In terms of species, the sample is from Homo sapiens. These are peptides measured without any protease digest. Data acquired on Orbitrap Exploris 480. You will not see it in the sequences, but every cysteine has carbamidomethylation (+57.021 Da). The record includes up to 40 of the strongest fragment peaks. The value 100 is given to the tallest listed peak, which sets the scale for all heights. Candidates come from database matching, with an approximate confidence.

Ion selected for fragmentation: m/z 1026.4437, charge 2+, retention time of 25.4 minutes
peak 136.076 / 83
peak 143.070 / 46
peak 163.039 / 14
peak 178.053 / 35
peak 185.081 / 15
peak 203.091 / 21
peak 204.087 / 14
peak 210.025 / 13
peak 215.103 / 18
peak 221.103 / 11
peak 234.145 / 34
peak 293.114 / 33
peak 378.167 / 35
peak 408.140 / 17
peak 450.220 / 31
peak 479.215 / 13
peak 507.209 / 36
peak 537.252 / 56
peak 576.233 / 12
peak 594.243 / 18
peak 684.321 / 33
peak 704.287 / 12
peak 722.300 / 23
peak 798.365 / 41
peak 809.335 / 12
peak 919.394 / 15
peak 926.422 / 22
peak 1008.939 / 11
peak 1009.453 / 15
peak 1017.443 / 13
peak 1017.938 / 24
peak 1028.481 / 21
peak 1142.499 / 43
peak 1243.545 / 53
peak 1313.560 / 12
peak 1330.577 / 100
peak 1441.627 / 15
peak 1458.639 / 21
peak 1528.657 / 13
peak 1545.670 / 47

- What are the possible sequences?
  VDYESQSTDTQNFSSESK
P(correct): 0.99

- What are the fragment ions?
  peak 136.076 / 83 imm(Y)
peak 143.070 / 46 n/a
peak 163.039 / 14 n/a
peak 178.053 / 35 n/a
peak 185.081 / 15 n/a
peak 203.091 / 21 n/a
peak 204.087 / 14 n/a
peak 210.025 / 13 n/a
peak 215.103 / 18 b2
peak 221.103 / 11 n/a
peak 234.145 / 34 y2
peak 293.114 / 33 int. YE
peak 378.167 / 35 b3
peak 408.140 / 17 int. DYE
peak 450.220 / 31 y4
peak 479.215 / 13 a4
peak 507.209 / 36 b4
peak 537.252 / 56 y5
peak 576.233 / 12 b5-H2O
peak 594.243 / 18 b5
peak 684.321 / 33 y6
peak 704.287 / 12 b6-H2O
peak 722.300 / 23 b6
peak 798.365 / 41 y7
peak 809.335 / 12 b7
peak 919.394 / 15 y16 2+
peak 926.422 / 22 y8
peak 1008.939 / 11 n/a
peak 1009.453 / 15 y9-H2O
peak 1017.443 / 13 precursor-H2O 2+
peak 1017.938 / 24 precursor-H2O 2+ isotope
peak 1028.481 / 21 n/a
peak 1142.499 / 43 y10
peak 1243.545 / 53 y11
peak 1313.560 / 12 y12-NH3
peak 1330.577 / 100 y12
peak 1441.627 / 15 n/a
peak 1458.639 / 21 y13
peak 1528.657 / 13 n/a
peak 1545.670 / 47 y14

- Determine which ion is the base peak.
  m/z 1330.577: y12, the last 12 residues (STDTQNFSSESK), charge 1+.